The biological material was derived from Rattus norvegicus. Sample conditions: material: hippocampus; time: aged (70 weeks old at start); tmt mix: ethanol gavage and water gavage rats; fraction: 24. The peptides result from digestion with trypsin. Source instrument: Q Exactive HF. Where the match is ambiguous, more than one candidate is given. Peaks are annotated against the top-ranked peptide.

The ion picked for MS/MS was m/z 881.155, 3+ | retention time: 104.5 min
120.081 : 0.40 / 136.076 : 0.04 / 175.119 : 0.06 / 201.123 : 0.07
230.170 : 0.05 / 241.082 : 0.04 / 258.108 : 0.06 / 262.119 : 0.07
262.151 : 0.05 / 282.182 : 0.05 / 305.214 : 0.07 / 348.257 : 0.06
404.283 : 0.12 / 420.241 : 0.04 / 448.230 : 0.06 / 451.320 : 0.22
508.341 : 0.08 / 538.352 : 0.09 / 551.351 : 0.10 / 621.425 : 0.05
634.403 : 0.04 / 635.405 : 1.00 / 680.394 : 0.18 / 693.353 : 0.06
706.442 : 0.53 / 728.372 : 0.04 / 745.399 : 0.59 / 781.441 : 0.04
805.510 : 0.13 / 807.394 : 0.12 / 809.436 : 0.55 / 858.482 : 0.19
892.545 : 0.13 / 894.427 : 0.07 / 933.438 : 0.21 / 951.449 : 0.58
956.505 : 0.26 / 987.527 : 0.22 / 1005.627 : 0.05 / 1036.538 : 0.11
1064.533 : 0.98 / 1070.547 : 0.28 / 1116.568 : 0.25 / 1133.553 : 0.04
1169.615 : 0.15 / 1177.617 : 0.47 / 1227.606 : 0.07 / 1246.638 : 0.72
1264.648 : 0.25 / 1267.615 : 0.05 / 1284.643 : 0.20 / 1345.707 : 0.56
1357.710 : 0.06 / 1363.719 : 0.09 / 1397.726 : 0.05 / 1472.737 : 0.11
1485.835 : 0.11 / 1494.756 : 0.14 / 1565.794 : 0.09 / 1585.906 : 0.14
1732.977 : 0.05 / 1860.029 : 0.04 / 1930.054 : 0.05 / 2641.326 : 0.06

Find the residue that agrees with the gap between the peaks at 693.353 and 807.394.
For a gap of 114.041, the match is asparagine (N), with residue mass 114.043.

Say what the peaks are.
451.320 = y1, 538.352 = y2, 635.405 = y3, 706.442 = y4, 805.510 = y5, 892.545 = y6, 1005.627 = y7, 420.241 = b1, 693.353 = b3, 807.394 = b4, 894.427 = b5, 951.449 = b6, 1064.533 = b7, 1177.617 = b8, 1264.648 = b9, 1363.719 = b10, 1494.756 = b11, 1565.794 = b12, 933.438 = b6-H2O, 1246.638 = b9-H2O, 1345.707 = b10-H2O, 1036.538 = a7, 201.123 = internal IS, 305.214 = cleaved tag

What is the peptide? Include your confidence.
[+304.2071]-DSWNSGIISVMAALSVAPSK[+304.2071]
Est. probability: 0.99
Close rivals: none found
Probably mixed in: [+304.2071]-VFEEFNVDLQEELPSLWSR (3+, m/z 881.12): 175.119 = y1, 262.151 = y2, 448.230 = y3, 551.351 = b2, 680.394 = b3, 745.399 = y6, 809.436 = b4, 858.482 = y7, 956.505 = b5, 987.527 = y8, 1070.547 = b6, 1116.568 = y9, 1169.615 = b7, 1284.643 = b8, 1357.710 = y11, 1397.726 = b9, 1472.737 = y12